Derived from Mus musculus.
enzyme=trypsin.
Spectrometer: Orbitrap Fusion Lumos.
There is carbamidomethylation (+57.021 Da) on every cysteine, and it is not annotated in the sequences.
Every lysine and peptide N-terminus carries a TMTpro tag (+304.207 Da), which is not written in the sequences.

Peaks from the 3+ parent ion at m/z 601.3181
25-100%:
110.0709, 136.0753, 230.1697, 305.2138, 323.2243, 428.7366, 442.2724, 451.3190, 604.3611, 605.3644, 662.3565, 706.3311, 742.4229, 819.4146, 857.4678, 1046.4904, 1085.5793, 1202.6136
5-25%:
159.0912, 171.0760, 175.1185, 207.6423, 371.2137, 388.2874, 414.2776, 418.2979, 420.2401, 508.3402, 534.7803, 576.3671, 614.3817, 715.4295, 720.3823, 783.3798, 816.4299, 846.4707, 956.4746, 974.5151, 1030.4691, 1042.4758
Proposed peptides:
- DGNDLHMTYK	99%
Molecular formula: C66[13C]14H126N16[15N]4O24S
Precursor error: -0.1 ppm
Explained intensity: 35%
Bond coverage: 7 of 9
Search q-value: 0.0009
Protein's organism: Mus musculus
Peak assignments: imm. H 110.0709, imm. Y 136.0753, whole tag 305.2138, b1 420.2401, y1 451.3190, y2 614.3817, b4 706.3311, y3 715.4295, b5 819.4146, y4 846.4707, b6 956.4746